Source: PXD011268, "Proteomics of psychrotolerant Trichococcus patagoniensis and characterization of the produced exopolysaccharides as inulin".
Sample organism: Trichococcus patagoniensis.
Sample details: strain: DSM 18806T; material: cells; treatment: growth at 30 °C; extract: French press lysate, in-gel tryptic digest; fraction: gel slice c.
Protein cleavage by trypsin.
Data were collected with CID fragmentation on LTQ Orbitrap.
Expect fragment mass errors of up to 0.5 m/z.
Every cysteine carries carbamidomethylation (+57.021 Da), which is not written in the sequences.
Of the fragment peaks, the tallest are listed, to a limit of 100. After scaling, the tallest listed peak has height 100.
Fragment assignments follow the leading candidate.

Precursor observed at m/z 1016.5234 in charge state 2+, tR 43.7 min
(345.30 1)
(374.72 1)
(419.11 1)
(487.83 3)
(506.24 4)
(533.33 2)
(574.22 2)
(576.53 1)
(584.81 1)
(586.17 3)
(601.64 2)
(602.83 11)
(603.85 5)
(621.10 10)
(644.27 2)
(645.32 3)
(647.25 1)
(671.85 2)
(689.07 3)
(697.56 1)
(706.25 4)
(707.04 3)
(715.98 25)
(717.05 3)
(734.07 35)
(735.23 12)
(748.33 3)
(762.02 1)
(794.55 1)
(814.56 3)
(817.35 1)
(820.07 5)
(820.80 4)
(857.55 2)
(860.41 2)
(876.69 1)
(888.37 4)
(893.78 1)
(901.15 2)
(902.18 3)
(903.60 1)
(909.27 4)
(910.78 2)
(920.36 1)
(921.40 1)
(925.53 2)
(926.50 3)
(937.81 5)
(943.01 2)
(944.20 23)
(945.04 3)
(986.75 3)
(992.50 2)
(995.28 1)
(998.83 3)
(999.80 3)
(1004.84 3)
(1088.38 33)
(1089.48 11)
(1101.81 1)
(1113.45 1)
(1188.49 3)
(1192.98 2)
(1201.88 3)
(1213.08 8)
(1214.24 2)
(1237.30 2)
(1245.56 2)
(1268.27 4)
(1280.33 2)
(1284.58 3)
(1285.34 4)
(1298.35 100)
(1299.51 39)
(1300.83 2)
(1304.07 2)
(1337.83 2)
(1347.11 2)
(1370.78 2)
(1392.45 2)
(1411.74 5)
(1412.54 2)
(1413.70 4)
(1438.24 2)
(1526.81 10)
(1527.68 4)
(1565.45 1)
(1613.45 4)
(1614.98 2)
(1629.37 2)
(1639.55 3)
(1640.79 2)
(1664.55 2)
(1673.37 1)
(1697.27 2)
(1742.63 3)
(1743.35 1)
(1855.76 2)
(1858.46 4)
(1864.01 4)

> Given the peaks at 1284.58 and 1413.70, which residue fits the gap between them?
Observed difference: 129.12. Matching residue: glutamate (E). Residue mass: 129.04.

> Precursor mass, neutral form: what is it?
Result 2031.032 Da; calc: (m/z − 1.00728) × 2.

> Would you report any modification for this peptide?
No, there is none to report.

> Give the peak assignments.
1298.35 = y_12, 1299.51 = y_12 M+1, 734.07 = b_7, 1088.38 = y_10, 715.98 = b_7-H2O, 944.20 = b_9, 735.23 = b_7 M+1, 1089.48 = y_10 M+1, 602.83 = b_6-H2O, 621.10 = b_6, 1526.81 = y_14, 1411.74 = y_13, 603.85 = b_6-H2O M+1, 1527.68 = y_14 M+1, 506.24 = b_5, 1413.70 = b_14, 1284.58 = b_13, 1639.55 = y_15, 926.50 = b_9-H2O, 1742.63 = b_17, 748.33 = y_6, 717.05 = b_7-H2O M+1, 945.04 = b_9 M+1, 1855.76 = y_17-H2O

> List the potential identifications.
SAAYLDLPLPATAESIEDR - 99%

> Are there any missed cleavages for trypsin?
No missed sites.

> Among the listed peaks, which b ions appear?
b5, b6, b7, b9, b13, b14 and b17.

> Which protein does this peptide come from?
Branched-chain amino acid aminotransferase (C8U37_12511, A0A2T5IAU0), residues 56 to 74.

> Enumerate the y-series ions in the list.
y6, y10, y12, y13, y14 and y15.